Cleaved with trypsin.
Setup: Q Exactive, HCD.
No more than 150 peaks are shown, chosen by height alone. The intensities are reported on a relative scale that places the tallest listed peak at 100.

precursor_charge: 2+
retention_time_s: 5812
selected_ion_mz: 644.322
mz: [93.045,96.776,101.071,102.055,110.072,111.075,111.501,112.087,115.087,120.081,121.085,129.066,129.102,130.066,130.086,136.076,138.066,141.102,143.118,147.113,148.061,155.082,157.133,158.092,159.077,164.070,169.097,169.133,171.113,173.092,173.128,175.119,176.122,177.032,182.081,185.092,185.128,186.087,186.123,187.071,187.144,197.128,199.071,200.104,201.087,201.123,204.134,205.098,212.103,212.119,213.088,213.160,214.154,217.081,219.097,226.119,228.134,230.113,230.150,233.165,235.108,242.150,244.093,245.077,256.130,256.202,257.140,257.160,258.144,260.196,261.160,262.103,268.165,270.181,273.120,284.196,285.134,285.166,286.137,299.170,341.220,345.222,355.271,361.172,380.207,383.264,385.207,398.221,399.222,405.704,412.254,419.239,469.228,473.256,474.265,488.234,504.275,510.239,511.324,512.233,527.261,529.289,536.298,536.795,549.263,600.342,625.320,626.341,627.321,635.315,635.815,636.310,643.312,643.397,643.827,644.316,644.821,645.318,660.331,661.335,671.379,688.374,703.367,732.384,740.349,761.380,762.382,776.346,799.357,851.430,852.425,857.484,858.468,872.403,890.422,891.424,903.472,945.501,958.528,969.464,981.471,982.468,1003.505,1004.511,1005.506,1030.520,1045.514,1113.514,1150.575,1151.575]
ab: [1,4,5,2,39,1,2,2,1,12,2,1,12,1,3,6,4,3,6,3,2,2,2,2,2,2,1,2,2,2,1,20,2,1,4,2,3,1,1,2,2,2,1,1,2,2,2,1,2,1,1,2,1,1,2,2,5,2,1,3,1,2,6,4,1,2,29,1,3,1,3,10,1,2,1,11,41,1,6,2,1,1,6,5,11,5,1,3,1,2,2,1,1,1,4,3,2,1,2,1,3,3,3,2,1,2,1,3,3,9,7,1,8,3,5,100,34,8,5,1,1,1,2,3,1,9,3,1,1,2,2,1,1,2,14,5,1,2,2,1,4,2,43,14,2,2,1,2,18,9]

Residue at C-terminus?
Arginine, written R.

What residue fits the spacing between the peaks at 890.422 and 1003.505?
The spacing comes out at 113.083. That corresponds to leucine or isoleucine (L/I), residue mass 113.084.

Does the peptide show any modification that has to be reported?
No modifications to list.

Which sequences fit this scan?
1. HFLETGEIADR (prob. 0.99)

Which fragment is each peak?
102.06 (E immonium) | 110.07 (H immonium) | 111.08 (H immonium iso1) | 112.09 (R-NH3 immonium) | 120.08 (F immonium) | 121.09 (F immonium iso1) | 157.13 (int(IA-CO)) | 158.09 (y1-NH3+) | 159.08 (int(TG)) | 175.12 (y1+) | 176.12 (y1+ iso1) | 185.13 (int(IA)) | 187.07 (int(GE)) | 233.17 (int(FL-CO)) | 257.14 (a2+) | 258.14 (a2+ iso1) | 261.16 (int(FL)) | 273.12 (y2-NH3+) | 285.13 (b2+) | 286.14 (b2+ iso1) | 380.21 (b3-H2O+) | 398.22 (b3+) | 399.22 (b3+ iso1) | 474.27 (y4+) | 527.26 (b4+) | 635.32 (parent-H2O++) | 635.82 (parent-H2O++ iso1) | 644.32 (parent++) | 644.82 (parent++ iso1) | 645.32 (parent++ iso2) | 660.33 (y6+) | 661.34 (y6+ iso1) | 761.38 (y7+) | 762.38 (y7+ iso1) | 872.40 (y8-H2O+) | 890.42 (y8+) | 891.42 (y8+ iso1) | 1003.51 (y9+) | 1004.51 (y9+ iso1) | 1005.51 (y9+ iso2) | 1113.51 (b10+) | 1150.58 (y10+) | 1151.58 (y10+ iso1)

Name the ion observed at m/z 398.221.
The m/z 398.221 peak is b3+, meaning the first 3 residues (HFL), charge 1+.

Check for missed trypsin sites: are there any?
The peptide contains none.

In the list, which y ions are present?
y1, y4, y6, y7, y8, y9 and y10.

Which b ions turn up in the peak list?
b2, b3, b4 and b10.